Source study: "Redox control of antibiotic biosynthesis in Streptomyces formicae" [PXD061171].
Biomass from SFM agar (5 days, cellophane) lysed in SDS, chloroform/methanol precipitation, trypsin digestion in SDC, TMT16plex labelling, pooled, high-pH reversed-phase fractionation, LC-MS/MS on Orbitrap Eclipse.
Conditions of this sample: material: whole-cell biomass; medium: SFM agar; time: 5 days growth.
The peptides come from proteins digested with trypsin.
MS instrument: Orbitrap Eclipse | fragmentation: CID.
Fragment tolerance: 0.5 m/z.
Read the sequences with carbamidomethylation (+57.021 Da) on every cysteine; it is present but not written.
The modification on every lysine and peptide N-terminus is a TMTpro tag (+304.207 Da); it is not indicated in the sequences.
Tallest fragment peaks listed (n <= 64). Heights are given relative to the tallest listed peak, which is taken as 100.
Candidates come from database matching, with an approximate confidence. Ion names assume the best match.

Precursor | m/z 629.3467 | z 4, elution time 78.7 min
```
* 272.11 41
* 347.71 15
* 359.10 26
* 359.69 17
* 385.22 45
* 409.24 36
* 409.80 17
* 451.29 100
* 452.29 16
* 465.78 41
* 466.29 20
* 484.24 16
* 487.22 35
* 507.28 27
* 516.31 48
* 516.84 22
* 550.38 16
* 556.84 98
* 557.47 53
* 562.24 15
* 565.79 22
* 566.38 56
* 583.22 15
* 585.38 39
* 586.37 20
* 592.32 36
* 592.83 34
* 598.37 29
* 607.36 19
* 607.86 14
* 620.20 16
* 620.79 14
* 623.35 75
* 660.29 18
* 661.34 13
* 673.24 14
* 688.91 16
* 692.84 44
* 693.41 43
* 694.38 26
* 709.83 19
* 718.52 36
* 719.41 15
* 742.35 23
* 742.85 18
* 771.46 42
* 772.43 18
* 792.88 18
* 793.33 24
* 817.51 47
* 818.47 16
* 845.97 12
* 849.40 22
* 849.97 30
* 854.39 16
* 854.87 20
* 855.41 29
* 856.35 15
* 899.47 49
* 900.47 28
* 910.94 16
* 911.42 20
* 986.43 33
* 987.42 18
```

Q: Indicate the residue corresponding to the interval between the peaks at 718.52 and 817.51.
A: The residue mass of valine (V) is 99.07, which matches the gap of 98.99.

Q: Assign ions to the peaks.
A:
- y4 2+, 347.71
- y1, 451.29
- y1 isotope, 452.29
- y2, 566.38
- y3, 623.35
- y11 2+, 692.84
- b4, 718.52
- b4 isotope, 719.41
- y12 2+, 742.35
- y13 2+, 792.88
- b5, 817.51
- b5 isotope, 818.47
- y14 2+, 849.40
- b14 2+, 854.39
- y15 2+, 899.47
- b15 2+, 910.94

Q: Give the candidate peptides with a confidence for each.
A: VENAVITVDYNGAGLAGDK (99%)